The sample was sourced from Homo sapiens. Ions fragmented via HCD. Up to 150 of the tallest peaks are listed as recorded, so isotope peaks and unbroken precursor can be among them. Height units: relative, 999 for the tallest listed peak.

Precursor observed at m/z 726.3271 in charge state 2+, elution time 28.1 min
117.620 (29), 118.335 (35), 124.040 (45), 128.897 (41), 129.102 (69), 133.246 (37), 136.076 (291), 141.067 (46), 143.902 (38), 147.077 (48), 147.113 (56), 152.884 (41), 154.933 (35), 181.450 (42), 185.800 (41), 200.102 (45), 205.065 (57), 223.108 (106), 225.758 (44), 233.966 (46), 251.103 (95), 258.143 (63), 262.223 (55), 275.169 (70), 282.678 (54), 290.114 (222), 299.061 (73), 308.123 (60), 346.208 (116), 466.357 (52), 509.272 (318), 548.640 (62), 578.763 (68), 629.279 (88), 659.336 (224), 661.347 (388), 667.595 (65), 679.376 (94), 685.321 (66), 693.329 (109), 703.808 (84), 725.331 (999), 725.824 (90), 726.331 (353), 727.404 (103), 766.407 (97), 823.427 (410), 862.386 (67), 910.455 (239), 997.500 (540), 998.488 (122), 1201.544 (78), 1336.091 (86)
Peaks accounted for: 147.113 [y1]; 275.169 [y2]; 346.208 [y3]; 509.272 [y4]; 679.376 [y6]; 766.407 [y7]; 823.427 [y8]; 910.455 [y9]; 997.500 [y10]; 1201.544 [y12]; 251.103 [b2]; 308.123 [b3]; 129.102 [y1-H2O]; 258.143 [y2-NH3]; 290.114 [b3-H2O]; 223.108 [a2]; 200.102 [AQ internal]; 205.065 [GM[Oxidation] internal]; 136.076 [Y immonium]
Sequence: YSGM[Oxidation]SSGSGLYAQK
Certainty: 99%
Close rivals: none
Calculated monoisotopic mass: 1450.6398 Da
Precursor mass error: -0.1 ppm
Measured neutral mass: 1450.640 Da
Order not shown by the fragments: Y1-S2, G9-L10